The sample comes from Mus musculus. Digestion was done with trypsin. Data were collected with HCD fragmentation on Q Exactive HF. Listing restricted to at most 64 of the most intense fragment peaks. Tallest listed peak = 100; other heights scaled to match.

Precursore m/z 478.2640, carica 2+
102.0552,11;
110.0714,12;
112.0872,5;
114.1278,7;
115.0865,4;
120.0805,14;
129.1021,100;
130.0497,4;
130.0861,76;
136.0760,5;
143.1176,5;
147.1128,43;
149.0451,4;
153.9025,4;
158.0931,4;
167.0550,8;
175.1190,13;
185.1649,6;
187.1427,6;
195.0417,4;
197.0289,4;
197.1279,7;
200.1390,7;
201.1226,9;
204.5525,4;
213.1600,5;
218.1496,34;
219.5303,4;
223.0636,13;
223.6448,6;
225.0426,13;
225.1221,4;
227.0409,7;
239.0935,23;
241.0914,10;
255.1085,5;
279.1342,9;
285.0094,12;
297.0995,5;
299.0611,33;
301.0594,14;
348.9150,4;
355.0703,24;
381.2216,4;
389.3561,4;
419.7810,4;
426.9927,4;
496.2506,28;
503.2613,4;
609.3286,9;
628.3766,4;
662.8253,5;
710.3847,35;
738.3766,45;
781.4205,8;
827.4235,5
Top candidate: [Gln->pyro-Glu]-QLRDLEAK
P(correct): 0.99
Alternatives: nothing close
Calculated monoisotopic mass: 954.5134 Da | Error: +0.0 ppm | Intensity explained: 55% | Cleavages seen: 6 of 7 | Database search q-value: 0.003 | Protein match: Unconventional myosin-XVIIIa (Myo18a, Q9JMH9) | Organism: Mus musculus
Ions assigned: 147.11 (y1+), 218.15 (y2+), 225.12 (b2+), 381.22 (b3+), 496.25 (b4+), 609.33 (b5+), 738.38 (b6+), 129.10 (y1-H2O+), 130.09 (y1-NH3+), 200.14 (y2-H2O+), 201.12 (y2-NH3+), 197.13 (a2+), 710.38 (a6+), 102.06 (immonium E), 112.09 (immonium R-NH3)